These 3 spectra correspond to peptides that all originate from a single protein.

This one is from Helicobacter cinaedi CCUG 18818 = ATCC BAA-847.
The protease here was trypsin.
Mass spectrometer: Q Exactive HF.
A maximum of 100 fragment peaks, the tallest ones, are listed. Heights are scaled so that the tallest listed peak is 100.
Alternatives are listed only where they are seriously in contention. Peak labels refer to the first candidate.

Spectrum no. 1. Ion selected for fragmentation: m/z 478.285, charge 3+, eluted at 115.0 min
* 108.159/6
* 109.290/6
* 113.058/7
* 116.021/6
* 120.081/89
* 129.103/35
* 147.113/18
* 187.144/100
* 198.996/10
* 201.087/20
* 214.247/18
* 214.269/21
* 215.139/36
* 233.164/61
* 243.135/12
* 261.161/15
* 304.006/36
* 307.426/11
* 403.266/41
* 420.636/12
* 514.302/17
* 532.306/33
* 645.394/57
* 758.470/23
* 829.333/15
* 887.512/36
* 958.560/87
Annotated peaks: 147.113 = y1; 403.266 = y4; 532.306 = y5; 645.394 = y6; 758.470 = y7; 887.512 = y8; 958.560 = y9; 261.161 = b2; 129.103 = y1-H2O; 514.302 = y5-H2O; 233.164 = a2; 187.144 = TL-CO internal; 201.087 = AE internal; 215.139 = TL internal; 243.135 = EL internal; 120.081 = F immonium
First choice: LFTLAELLEGAKK
Probability: 99%

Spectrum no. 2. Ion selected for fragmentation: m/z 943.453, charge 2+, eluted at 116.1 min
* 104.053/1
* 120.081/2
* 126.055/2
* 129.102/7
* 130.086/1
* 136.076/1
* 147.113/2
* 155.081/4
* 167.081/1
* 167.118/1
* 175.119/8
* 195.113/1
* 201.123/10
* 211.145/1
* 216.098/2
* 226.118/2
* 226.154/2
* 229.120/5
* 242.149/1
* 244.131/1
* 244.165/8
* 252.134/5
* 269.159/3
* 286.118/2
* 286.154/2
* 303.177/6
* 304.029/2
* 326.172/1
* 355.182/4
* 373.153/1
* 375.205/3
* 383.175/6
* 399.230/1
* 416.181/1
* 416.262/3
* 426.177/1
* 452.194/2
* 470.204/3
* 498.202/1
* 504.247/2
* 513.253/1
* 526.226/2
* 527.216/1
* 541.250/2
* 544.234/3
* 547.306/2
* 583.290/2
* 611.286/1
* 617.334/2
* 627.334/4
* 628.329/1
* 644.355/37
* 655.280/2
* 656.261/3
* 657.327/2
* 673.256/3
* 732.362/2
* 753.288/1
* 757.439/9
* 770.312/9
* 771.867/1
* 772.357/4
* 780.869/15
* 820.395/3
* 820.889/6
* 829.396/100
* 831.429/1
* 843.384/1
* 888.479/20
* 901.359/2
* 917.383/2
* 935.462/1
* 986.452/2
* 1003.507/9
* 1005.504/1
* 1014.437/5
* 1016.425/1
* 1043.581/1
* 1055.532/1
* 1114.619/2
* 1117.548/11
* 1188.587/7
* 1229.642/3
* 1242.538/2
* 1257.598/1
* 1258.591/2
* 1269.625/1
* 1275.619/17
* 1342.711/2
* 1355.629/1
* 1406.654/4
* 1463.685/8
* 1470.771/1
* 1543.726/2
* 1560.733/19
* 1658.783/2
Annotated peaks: 175.119 = y1; 303.177 = y2; 416.262 = y3; 547.306 = y4; 644.355 = y5; 757.439 = y6; 888.479 = y7; 1003.507 = y8; 1117.548 = y9; 1188.587 = y10; 1275.619 = y11; 1406.654 = y12; 1463.685 = y13; 1560.733 = y14; 780.869 = y14++; 829.396 = y15++; 229.120 = b2; 326.172 = b3; 611.286 = b6; 1242.538 = b12; 286.154 = y2-NH3; 627.334 = y5-NH3; 1257.598 = y11-H2O; 1258.591 = y11-NH3; 771.867 = y14-H2O++; 772.357 = y14-NH3++; 820.395 = y15-H2O++; 820.889 = y15-NH3++; 201.123 = a2; 583.290 = a6; 155.081 = PG internal; 167.118 = PP-CO internal; 195.113 = PP internal; 211.145 = LP internal; 242.149 = IQ internal; 252.134 = PPG internal; 373.153 = PGMS internal; 383.175 = PPGM internal; 470.204 = PPGMS internal; 104.053 = M immonium
First choice: DLPPGMSANDMLPMIQR
Probability: 99%

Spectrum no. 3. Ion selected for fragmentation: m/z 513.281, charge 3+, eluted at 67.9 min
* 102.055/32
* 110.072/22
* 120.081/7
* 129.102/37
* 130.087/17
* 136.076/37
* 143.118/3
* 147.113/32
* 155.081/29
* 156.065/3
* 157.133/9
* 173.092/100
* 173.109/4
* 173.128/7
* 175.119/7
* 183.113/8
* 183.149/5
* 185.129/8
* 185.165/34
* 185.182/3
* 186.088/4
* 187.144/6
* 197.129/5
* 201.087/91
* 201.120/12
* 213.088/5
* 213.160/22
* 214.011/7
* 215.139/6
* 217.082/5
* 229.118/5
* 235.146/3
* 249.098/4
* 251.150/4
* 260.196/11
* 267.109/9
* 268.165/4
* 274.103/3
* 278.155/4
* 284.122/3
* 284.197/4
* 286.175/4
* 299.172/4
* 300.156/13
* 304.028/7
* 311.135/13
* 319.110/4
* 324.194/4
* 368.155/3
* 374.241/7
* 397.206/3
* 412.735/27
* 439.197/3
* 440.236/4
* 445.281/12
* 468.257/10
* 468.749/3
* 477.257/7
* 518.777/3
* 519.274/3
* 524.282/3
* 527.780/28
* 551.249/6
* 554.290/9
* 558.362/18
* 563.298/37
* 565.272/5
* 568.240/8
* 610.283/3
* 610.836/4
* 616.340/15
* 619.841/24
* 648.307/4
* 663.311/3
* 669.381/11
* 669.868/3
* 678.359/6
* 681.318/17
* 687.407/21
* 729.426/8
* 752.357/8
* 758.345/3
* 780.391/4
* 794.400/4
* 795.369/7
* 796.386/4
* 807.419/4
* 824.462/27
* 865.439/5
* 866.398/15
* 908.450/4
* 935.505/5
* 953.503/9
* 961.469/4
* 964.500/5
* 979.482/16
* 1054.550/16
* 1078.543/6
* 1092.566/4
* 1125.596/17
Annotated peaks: 147.113 = y1; 260.196 = y2; 374.241 = y3; 445.281 = y4; 558.362 = y5; 687.407 = y6; 824.462 = y7; 412.735 = y7++; 953.503 = y8; 477.257 = y8++; 1054.550 = y9; 527.780 = y9++; 1125.596 = y10; 563.298 = y10++; 619.841 = y11++; 669.381 = y12++; 201.087 = b2; 300.156 = b3; 129.102 = y1-H2O; 130.087 = y1-NH3; 518.777 = y9-H2O++; 554.290 = y10-H2O++; 610.836 = y11-H2O++; 173.092 = a2; 157.133 = LA-CO internal; 185.129 = LA internal; 185.165 = VL-CO internal; 186.088 = AN internal; 213.160 = VL internal; 229.118 = EV internal; 249.098 = EH-H2O internal; 267.109 = EH internal; 268.165 = LAT-H2O internal; 284.197 = VLA internal; 286.175 = LAT internal; 299.172 = LAN internal; 368.155 = TEH internal; 439.197 = ATEH internal; 102.055 = E immonium; 110.072 = H immonium; 519.274 = y9-H2O++ M+1
First choice: AEVLATEHELANIK
Probability: 99%

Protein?
Outer membrane efflux protein (tolC, A0AAI8MLS8).

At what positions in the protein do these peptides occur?
LFTLAELLEGAKK (66-78), AEVLATEHELANIK (221-234), DLPPGMSANDMLPMIQR (319-335).

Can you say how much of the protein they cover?
The peptides include 44 of the 472 residues of the protein (9%).